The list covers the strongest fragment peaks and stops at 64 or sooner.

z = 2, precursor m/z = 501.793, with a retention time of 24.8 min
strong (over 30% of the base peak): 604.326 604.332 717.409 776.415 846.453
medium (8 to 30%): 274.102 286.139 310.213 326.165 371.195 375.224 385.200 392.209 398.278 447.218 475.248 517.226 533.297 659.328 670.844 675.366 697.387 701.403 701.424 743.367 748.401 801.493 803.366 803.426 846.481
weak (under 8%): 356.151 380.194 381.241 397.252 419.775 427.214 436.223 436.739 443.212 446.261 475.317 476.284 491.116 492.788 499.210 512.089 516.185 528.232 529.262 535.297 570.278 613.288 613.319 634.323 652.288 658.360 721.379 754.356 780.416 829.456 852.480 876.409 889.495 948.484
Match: IITAASADLK (99%)
Mods: none | Elemental formula: C44H79N11O15 | Protein: YjgP/YjgQ family membrane permease (CCNA_01214, A0A0H3C6S8) | Protein positions: 196-205 | Protein's organism: Caulobacter vibrioides | Precursor neutral mass: 1001.571 Da | Cleavage: one end was not made by the enzyme
Interpreted peaks: {"y8": 776.415, "y6": 604.332, "y7": 675.366, "y3": 375.224, "y5": 533.297, "internal SAD": 274.102, "b3-H2O": 310.213, "prec-H2O²⁺": 492.788, "y4": 446.261, "y8-NH3²⁺": 380.194, "y9-NH3²⁺": 436.739, "y9": 889.495}

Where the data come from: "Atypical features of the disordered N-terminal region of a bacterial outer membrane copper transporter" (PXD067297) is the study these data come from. The sample under study is from Caulobacter vibrioides NA1000. Sample details: strain: NA1000; medium: PYE. Enzyme used for proteolysis: trypsin. These spectra were measured on timsTOF Pro.